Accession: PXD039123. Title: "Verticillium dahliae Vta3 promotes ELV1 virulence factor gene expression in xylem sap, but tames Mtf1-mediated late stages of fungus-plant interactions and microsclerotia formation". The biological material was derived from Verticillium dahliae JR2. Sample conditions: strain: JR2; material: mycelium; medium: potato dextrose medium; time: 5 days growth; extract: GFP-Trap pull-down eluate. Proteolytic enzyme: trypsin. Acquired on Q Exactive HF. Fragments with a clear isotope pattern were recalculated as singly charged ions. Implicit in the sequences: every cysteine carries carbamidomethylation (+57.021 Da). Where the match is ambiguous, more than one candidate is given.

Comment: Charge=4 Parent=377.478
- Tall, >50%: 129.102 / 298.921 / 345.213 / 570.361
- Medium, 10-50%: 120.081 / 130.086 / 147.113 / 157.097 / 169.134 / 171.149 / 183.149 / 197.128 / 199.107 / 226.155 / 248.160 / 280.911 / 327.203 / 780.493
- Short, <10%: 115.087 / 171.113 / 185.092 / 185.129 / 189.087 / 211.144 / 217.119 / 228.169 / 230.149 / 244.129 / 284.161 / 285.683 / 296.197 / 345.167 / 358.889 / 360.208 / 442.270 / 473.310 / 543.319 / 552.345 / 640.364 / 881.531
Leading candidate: SPVVKDTPLPKPTK
Match confidence: very high
Not ruled out: none close
PTMs: none
Molecular formula: C69H119N17O20
Calculated mass: 1505.8817 Da
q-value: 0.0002
Observed mass: 1505.883 Da
Peak identities: 129.102 = y1-H2O | 345.213 = y3 | 570.361 = y5 | 169.134 = int(PV-CO) | 157.097 = a2 | 226.155 = int(PK) | 197.128 = int(PV) | 183.149 = int(PL-CO) | 147.113 = y1 | 248.160 = y2 | 130.086 = y1-NH3 | 327.203 = y3-H2O | 780.493 = y7 | 199.107 = int(TP) | 185.092 = b2 | 211.144 = int(PL) | 284.161 = b3 | 171.113 = int(TP-CO) | 285.683 = y5²⁺ | 473.310 = y4 | 244.129 = int(KD) | 296.197 = int(PVV) | 228.169 = int(VK) | 640.364 = int(PVVKDT) | 230.149 = y2-H2O | 552.345 = y5-H2O